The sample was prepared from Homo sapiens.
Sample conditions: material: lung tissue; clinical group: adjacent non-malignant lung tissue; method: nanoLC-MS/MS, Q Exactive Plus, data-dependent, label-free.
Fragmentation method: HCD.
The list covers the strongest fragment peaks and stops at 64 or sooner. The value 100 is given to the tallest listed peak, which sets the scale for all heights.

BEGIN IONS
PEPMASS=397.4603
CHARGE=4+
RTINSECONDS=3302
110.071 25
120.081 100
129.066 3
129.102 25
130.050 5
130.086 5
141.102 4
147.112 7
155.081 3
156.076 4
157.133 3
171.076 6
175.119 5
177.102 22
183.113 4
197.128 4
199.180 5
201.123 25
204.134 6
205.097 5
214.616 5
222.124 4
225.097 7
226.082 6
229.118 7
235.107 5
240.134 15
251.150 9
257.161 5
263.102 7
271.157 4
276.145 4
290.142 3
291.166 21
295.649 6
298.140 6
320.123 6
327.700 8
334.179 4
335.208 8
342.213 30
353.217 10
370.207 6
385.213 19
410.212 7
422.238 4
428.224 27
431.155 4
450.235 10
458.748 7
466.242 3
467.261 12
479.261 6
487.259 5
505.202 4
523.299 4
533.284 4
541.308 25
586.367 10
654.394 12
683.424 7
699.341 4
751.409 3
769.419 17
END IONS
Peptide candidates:
  EKINEGFDLLHSGK - secure, 99%
Modifications: none; Formula: C70H111N19O23; Calculated monoisotopic mass: 1585.8100 Da; Explained intensity: 74%
Ions assigned:
147.112,y1+ +K
204.134,y2+ +G
291.166,y3+ +S
428.224,y4+ +H
214.616,y4++
541.308,y5+ +L
271.157,y5++
654.394,y6+ +L
327.700,y6++
769.419,y7+ +D
385.213,y7++
458.748,y8++ +F
487.259,y9++ +G
129.102,y1-H2O+
130.086,y1-NH3+
410.212,y4-H2O+
523.299,y5-H2O+
751.409,y7-H2O+
450.235,y8-NH3++
240.134,b2-H2O+
353.217,b3-H2O+
467.261,b4-H2O+
177.102,internal GF-CO
201.123,internal DL-CO
205.097,internal GF
225.097,internal HS
229.118,internal DL
235.107,internal FD-CO
251.150,internal LH
263.102,internal FD
320.123,internal GFD
479.261,internal DLLH
110.071,imm. H
120.081,imm. F